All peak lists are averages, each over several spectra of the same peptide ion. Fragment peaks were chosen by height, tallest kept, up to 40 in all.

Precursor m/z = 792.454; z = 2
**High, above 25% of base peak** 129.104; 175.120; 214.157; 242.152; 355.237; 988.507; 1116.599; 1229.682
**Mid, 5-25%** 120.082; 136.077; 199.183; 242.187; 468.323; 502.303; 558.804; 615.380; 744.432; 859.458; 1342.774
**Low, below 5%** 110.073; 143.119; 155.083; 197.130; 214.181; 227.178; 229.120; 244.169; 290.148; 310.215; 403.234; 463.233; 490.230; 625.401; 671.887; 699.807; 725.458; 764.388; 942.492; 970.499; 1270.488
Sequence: (cam)-ALLLKEDEIVIDR
Est. probability: 99%
PTMs: carbamidomethylation on the N-terminus
Molecular formula: C70H122N18O23
Intensity explained: 85%
Protein: Phosphoenolpyruvate-protein phosphotransferase (ptsI, P08839)
Position in protein: 16-28
Species: Escherichia coli
Stretches of unproven order: A1-L2, E8-I9
Identified fragments: 175.120 y(1); 290.148 y(2); 403.234 y(3); 502.303 y(4); 744.432 y(6); 859.458 y(7); 988.507 y(8); 1116.599 y(9); 558.804 y(9)++; 1229.682 y(10); 1342.774 y(11); 671.887 y(11)++; 242.152 b(2); 355.237 b(3); 468.323 b(4); 725.458 b(6); 970.499 y(8)-H2O; 214.157 a(2); 199.183 int LL-CO; 227.178 int LL; 229.120 int ID; 242.187 int LK

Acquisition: The sample material stems from Escherichia coli. Tandem mass spectra were obtained by HCD.